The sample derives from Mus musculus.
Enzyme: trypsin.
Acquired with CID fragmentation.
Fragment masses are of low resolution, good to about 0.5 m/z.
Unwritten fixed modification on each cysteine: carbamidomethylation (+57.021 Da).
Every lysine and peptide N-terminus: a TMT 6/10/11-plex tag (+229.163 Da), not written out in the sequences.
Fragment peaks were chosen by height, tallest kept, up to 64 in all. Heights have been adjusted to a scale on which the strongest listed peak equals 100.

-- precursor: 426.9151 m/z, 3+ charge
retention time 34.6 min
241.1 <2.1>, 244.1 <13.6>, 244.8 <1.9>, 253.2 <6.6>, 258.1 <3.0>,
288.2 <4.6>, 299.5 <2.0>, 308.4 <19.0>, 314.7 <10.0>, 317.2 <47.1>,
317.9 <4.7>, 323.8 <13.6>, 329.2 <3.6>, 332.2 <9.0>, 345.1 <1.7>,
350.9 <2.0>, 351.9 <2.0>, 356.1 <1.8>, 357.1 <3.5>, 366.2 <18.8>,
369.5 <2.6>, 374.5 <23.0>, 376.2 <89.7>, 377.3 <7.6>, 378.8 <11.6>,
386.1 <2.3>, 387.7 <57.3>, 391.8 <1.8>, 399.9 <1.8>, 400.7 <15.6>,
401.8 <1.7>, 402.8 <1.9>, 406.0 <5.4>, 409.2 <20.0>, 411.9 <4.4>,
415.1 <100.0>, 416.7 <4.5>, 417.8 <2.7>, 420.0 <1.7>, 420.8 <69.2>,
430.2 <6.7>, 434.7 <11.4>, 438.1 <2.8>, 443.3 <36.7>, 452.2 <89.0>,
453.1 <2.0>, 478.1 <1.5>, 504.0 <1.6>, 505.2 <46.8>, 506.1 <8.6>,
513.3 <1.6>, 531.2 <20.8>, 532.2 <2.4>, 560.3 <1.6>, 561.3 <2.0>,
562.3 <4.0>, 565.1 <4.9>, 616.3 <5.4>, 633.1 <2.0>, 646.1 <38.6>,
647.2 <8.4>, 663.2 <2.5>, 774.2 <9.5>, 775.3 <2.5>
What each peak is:
376.2: y1+
505.2: y2+
633.1: y3+
317.2: y3++
374.5: y4++
329.2: b1+
430.2: b2+
531.2: b3+
646.1: b4+
323.8: b4++
774.2: b5+
387.7: b5++
452.2: b6++
314.7: b4-H2O++
378.8: b5-H2O++
443.3: b6-H2O++
420.8: precursor-H2O+++
377.3: y1+ isotope
506.1: y2+ isotope
532.2: b3+ isotope
647.2: b4+ isotope
775.3: b5+ isotope
Peptide call: VTTDQEK
Est. probability: 95%
Chemical formula: C49[13C]8H97N11[15N]2O19 | Calculated mass: 1277.7233 Da | Error: +0.2 ppm | Explained intensity: 67% | Backbone bonds with an ion: 6 of 6 | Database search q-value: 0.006 | Source protein: Microtubule-associated protein 2 (Map2, P20357) | Taxon: Mus musculus | Observed mass: 1277.723 Da